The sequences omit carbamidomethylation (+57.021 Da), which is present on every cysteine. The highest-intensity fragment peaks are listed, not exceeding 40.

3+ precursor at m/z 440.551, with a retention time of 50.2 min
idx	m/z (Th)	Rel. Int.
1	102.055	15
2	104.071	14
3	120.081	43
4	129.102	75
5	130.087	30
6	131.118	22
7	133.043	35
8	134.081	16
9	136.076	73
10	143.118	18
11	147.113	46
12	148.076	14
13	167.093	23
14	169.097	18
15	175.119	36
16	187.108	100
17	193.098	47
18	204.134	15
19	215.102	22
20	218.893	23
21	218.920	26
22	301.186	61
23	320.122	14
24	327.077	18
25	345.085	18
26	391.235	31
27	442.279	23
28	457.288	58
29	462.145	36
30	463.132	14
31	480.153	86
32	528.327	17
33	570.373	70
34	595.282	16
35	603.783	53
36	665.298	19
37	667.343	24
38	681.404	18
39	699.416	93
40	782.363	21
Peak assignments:
* 147.113 = y1
* 204.134 = y2
* 301.186 = y3
* 457.288 = y4
* 570.373 = y5
* 699.416 = y6
* 603.783 = y10²⁺
* 129.102 = y1-H2O
* 130.087 = y1-NH3
* 187.108 = y2-NH3
* 681.404 = y6-H2O
* 327.077 = CD[Dehydrated]S-H2O internal
* 345.085 = CD[Dehydrated]S internal
* 102.055 = imm E
* 133.043 = imm C(cam)
* 136.076 = imm Y
Interpretation: LCD[Dehydrated]SYEIRPGK
Chance of being right: 0.65
Runners-up: LCDS[Dehydrated]YEIRPGK, 0.20
Too few site-determining ions to place the modification firmly.
Source protein: Heterogeneous nuclear ribonucleoprotein R (HNRNPR, O43390) | Position in protein: 225-235 | Species: Homo sapiens | Precursor neutral mass: 1318.631 Da

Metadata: The sample originates from Homo sapiens. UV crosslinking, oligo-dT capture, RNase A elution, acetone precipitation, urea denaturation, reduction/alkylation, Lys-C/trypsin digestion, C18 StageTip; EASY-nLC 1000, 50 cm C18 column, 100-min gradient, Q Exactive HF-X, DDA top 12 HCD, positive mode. Sample details: material: CD4+ T helper cells (TH0 culture); treatment: UV crosslinking; extract: oligo-dT RNA interactome capture eluate, RNase treated. The proteins had been digested by trypsin. The spectra were recorded with HCD fragmentation.